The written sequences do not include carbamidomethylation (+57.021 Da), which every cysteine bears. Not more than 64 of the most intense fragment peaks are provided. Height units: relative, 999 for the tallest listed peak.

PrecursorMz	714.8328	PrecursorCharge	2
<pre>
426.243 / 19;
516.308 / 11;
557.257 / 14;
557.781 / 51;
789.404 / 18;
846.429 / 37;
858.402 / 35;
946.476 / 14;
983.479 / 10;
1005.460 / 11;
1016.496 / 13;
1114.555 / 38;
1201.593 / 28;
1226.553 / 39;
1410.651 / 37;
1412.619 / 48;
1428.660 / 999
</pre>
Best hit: TTQDHGASDLIDR 90%
PTMs: none
Molecular formula: C57H93N19O24
Precursor mass error: -9.1 ppm
Backbone bonds with an ion: 5 of 12
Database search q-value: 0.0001
Source protein: Uncharacterized protein (PDIGIT_LOCUS2142, A0A9W4U655)
Location: 1103-1115
Protein's organism: Periconia digitata
Observed mass: 1427.651 Da
Explained peaks: y4 516.308 | y7 789.404 | y8 846.429 | y9 983.479 | y11 1226.553 | parent 1428.660

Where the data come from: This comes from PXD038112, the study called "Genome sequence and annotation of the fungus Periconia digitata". Source species: Periconia digitata. Sample conditions: strain: Y3 (CNCM I-4278); material: mycelium. The peptides come from proteins digested with trypsin. Mass spectrometer used: timsTOF Pro.